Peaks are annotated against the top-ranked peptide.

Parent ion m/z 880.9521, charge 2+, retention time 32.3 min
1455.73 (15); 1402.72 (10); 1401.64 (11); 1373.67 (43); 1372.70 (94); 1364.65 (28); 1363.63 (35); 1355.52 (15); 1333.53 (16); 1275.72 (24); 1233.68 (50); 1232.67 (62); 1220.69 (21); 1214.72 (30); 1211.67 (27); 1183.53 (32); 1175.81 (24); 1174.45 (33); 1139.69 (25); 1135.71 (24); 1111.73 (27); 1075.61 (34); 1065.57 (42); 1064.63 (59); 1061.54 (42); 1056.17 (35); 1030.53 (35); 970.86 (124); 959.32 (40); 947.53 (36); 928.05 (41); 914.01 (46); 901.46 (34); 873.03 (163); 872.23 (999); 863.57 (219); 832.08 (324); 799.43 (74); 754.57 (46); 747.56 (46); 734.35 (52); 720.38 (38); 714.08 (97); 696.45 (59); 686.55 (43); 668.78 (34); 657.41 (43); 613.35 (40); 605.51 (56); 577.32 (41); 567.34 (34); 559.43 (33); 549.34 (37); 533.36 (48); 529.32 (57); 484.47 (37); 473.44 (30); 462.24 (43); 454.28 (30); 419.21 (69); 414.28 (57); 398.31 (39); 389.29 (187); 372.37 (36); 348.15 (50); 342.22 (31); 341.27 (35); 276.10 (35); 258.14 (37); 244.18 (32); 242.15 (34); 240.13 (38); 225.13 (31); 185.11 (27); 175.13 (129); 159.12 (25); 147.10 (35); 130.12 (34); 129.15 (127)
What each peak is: 175.13 y(1) +R; 389.29 y(3) +TI; 605.51 y(5) +TD; 1135.71 y(10); 1232.67 y(11) +P; 1363.63 y(12) +M; 242.15 b(2) +QL; 398.31 b(3) +R; 529.32 b(4) +M; 1372.70 b(12); 1214.72 y(11)-H2O; 225.13 b(2)-NH3; 1455.73 b(13)-H2O; 872.23 precursor-H2O++; 1233.68 y(11) 13C; 1364.65 y(12) 13C; 1373.67 b(12) 13C
Peptide: QLRMPNEVTSTDTIR (prob. 99%)
Molecular formula: C72H125N23O26S
Monoisotopic mass: 1759.8887 Da
Precursor error: +0.5 ppm
Explained intensity: 38%
Measured neutral mass: 1759.890 Da

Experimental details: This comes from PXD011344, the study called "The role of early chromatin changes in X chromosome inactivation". Organism(s): Mus musculus. Proteolytic enzyme: trypsin. Instrument and fragmentation method: Orbitrap Fusion, HCD. Low-resolution MS/MS; allow 0.5 m/z on fragment masses.